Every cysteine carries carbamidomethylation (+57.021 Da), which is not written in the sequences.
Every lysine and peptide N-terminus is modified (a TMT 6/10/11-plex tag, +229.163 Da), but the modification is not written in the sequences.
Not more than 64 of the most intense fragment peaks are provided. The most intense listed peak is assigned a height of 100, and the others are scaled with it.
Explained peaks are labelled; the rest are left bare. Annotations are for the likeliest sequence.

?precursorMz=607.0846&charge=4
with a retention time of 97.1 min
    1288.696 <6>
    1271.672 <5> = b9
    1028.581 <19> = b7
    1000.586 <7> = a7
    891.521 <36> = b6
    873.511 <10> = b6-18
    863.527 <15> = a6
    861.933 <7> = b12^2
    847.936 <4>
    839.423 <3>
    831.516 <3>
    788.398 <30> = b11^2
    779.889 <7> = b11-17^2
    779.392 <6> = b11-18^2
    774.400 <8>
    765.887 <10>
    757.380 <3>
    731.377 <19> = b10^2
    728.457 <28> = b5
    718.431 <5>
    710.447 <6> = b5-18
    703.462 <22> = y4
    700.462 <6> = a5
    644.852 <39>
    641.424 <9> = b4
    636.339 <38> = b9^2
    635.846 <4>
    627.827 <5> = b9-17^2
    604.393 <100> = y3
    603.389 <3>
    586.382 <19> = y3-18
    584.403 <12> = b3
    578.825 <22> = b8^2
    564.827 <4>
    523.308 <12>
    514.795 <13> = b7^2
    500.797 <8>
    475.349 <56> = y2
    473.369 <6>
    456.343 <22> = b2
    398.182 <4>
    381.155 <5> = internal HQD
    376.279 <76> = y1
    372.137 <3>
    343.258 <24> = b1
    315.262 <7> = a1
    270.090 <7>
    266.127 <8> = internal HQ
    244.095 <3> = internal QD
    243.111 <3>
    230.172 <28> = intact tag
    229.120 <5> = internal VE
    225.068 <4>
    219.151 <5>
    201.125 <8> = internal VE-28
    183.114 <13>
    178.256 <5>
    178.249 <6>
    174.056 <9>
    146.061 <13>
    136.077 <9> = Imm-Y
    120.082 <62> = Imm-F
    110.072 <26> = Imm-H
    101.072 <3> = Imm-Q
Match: ILQGSYHQDW[Trp->Kynurenin]NFVEVK
Probability: 90%
Monoisotopic mass: 2424.2843 Da
Precursor error: +10.3 ppm
Intensity explained: 81%
Bonds covered: 15 of 15
Protein match: Beta-lactamase domain protein (Dhaf_1187, B8G130)
Residues: 109-124
Observed mass: 2424.309 Da
Order not fixed by the main ion series: none

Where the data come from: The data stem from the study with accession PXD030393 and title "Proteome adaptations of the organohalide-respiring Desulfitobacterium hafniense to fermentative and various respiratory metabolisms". The biological material was derived from Desulfitobacterium hafniense DCB-2. Recorded for this sample: strain: DCB-2; material: cells; extract: OFF-Gel peptide fraction; fraction: 05. Proteins were subjected to digestion with trypsin. The fragmentation method was HCD, and the measurements were made on Orbitrap Fusion Lumos.